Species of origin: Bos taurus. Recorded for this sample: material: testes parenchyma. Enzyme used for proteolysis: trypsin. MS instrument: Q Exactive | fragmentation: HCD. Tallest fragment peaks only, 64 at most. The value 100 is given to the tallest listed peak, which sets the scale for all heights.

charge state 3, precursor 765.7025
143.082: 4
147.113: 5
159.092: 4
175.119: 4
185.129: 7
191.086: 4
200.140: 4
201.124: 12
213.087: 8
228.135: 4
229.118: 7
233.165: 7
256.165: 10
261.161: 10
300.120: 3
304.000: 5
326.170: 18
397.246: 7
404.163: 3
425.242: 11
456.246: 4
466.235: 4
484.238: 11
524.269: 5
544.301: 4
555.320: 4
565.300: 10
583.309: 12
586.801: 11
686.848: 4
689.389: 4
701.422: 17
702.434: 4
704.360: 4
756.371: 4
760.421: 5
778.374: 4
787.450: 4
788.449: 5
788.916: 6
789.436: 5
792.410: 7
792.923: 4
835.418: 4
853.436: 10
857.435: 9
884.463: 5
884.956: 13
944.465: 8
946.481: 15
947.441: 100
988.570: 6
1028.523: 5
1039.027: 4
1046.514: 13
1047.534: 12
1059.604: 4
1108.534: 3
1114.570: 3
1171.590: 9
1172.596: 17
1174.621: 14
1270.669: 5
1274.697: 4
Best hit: SMNAWETQTDTLRDTGDLLK
Estimated confidence: good, 90%
Close rivals: none found
Modifications: none; Formula: C96H155N27O36S; Cleavages seen: 5 of 19; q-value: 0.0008; From protein: LOC100126815 protein (MHCLA1, Q8MHH5); Position in protein: 79-98; Species: Bos taurus; Order not shown by the fragments: S1-M2, N3-A4, T7-L19
Peak assignments: y16++ (946.481) | y15++ (853.436) | y14++ (788.916) | y1 (147.113) | y18++ (1039.027) | a2 (191.086) | immonium W (159.092) | b4 (404.163)